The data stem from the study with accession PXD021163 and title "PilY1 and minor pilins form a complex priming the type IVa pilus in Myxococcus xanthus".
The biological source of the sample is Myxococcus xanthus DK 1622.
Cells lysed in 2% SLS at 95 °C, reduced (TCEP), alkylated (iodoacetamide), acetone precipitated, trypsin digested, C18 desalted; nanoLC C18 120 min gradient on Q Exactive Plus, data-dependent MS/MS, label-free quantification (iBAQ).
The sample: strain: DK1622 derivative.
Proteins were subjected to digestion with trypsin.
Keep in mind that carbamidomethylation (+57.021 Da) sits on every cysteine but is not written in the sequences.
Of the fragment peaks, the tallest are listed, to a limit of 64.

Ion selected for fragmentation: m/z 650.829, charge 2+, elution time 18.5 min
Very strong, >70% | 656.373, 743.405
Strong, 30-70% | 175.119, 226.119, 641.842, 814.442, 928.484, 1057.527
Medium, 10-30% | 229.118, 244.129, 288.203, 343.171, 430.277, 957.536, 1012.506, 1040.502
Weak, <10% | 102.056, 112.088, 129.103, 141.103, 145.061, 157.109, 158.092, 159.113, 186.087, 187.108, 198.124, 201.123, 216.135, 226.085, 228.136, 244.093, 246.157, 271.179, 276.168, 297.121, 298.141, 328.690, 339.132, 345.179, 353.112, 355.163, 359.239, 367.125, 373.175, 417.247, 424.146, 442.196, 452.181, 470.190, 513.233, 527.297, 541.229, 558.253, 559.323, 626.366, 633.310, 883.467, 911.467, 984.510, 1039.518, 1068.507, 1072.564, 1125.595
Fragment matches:
m/z 175.119: y_1 +R
m/z 246.157: y_2 +A
m/z 359.239: y_3 +L
m/z 430.277: y_4 +A
m/z 559.323: y_5 +E
m/z 656.373: y_6 +P
m/z 328.690: y_6²⁺
m/z 743.405: y_7 +S
m/z 814.442: y_8 +A
m/z 928.484: y_9 +N
m/z 1057.527: y_10 +E
m/z 145.061: b_2 +GS
m/z 244.129: b_3 +V
m/z 373.175: b_4 +E
m/z 558.253: b_6 +NA
m/z 157.109: y_1-H2O
m/z 158.092: y_1-NH3
m/z 1039.518: y_10-H2O
m/z 1040.502: y_10-NH3
m/z 226.119: b_3-H2O
m/z 355.163: b_4-H2O
m/z 470.190: b_5-NH3
m/z 541.229: b_6-NH3
m/z 216.135: a_3
m/z 345.179: a_4
m/z 159.113: SV-CO internal
m/z 186.087: NA internal
m/z 187.108: SV internal
m/z 201.123: VE-CO internal
m/z 229.118: VE internal
m/z 244.093: EN internal
m/z 298.141: PEA internal
m/z 102.056: imm. E
m/z 112.088: imm. R-NH3
First choice: GSVENASPEALAR
Probability: 99%
PTMs: none
Calculated monoisotopic mass: 1299.6419 Da
Bond coverage: 11 of 12
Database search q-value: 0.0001
Protein: Uncharacterized protein (MXAN_1147, Q1DD66)
Protein's organism: Myxococcus xanthus
Order taken from the database: G1-S2